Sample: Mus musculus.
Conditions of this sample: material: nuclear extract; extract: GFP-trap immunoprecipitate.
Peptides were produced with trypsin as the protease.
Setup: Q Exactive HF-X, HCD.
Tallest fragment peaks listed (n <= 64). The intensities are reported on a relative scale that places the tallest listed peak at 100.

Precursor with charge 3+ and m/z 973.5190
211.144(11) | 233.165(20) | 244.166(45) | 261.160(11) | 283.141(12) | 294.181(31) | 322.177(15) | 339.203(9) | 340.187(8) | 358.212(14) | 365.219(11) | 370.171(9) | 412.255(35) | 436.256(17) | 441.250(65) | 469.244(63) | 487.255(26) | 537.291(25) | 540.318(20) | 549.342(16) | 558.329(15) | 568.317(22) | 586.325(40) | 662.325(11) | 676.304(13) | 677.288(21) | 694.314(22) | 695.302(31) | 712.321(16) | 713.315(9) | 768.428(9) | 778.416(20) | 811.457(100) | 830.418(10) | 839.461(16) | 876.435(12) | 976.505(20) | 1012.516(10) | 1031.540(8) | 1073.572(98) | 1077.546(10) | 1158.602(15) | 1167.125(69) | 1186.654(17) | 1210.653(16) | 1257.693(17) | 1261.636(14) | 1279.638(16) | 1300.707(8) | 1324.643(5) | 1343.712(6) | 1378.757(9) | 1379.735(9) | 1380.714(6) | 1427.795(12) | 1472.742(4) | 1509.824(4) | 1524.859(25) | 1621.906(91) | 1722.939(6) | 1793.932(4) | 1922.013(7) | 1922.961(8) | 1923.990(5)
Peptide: Q[+0.9840]PLFVPANSGPSTPPGLALPHAEVQPAPK (strong, 95%)
Precursor error: +0.5 ppm; Intensity explained: 71%; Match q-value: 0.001; From protein: Msx2-interacting protein (Spen, Q62504); Location: 3435-3463
Annotated peaks:
ion	m/z
int PL	211.144
int LF-28	233.165
y2	244.166
int LF	261.160
int PAN	283.141
b3-18	322.177
int PGLA	339.203
b3	340.187
int PLF	358.212
int PPGL	365.219
int PANS	370.171
y4	412.255
int PPGLA	436.256
b4-18	469.244
b4	487.255
y10^2+	537.291
y5	540.318
int PPGLAL	549.342
a5	558.329
b5-18	568.317
b5	586.325
int PHAEVQ	662.325
y7	768.428
y16^2+	811.457
y8	839.461
b10	1012.516
b21-18^2+	1031.540
y10	1073.572
y24-17^2+	1158.602
y24^2+	1167.125
y11	1186.654
y12	1257.693
b13-18	1279.638
y14	1427.795
y15	1524.859
y16	1621.906
y17	1722.939